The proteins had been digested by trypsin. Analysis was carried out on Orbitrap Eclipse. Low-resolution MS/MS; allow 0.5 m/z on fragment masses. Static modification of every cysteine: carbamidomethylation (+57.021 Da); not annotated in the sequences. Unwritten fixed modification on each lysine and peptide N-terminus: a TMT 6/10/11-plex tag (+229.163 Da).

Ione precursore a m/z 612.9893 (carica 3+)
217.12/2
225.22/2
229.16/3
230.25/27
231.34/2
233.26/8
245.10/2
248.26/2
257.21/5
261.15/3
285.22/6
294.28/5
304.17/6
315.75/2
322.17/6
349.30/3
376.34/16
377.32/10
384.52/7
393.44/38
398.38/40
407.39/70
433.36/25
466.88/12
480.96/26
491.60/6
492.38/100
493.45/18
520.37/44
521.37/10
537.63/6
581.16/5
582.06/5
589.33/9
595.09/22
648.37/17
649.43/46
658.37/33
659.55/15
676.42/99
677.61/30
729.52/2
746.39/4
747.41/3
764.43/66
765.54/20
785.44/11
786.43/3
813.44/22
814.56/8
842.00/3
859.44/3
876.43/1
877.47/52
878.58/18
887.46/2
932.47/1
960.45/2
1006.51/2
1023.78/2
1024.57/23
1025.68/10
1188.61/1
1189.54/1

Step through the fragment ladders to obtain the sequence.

The precursor is at m/z 612.9893, its charge is 3+, and its neutral mass is 1835.946 Da.

Beginning at water plus a proton (19.018), read the y ions from the C-terminus:
y1 376.34: +357.32 = K(+229.16)
y2 433.36: +57.02 = G
y3 520.37: +87.01 = S
y4 649.43: +129.06 = E
y5 764.43: +115.00 = D
y6 877.47: +113.04 = L/I
y7 1024.57: +147.10 = F
Step from the final y ion to the whole peptide (MH+): 812.38 = a gap (residues unknown)

b ions in order from the N-terminus, measured from a proton (1.007):
b2 492.38: +491.37 = tentatively D + F, or D + M(+15.99), or M + M, or V + Y, after taking off the terminal +229.16, order unknown
b3 589.33: +96.95 = P
b4 676.42: +87.09 = S
b5 813.44: +137.02 = H
b6 960.45: +147.01 = F
b8 1188.61: +228.16 = tentatively D + L/I, or E + V, or M + P, or N + N, order unknown

Reading, N- to C-terminus: (491.37 Da)PSHFLDESGK (unresolved stretches are given as masses). Read L as L or I.

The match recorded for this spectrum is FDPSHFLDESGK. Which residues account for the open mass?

491.37: [TMT6plex]-FD, 491.258 by calculation
Peptide mass: 1835.946 Da (calculated).

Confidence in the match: almost certain, 99%
Marked peaks:
  217.12 y2++
  349.30 a1
  376.34 y1
  407.39 b5++
  433.36 y2
  480.96 b6++
  492.38 b2
  493.45 b2 13C
  520.37 y3
  521.37 y3 13C
  589.33 b3
  595.09 b8++
  648.37 a4
  649.43 y4
  658.37 b4-H2O
  676.42 b4
  677.61 b4 13C
  746.39 y5-H2O
  764.43 y5
  765.54 y5 13C
  785.44 a5
  813.44 b5
  814.56 b5 13C
  877.47 y6
  878.58 y6 13C
  960.45 b6
  1024.57 y7
  1025.68 y7 13C
  1188.61 b8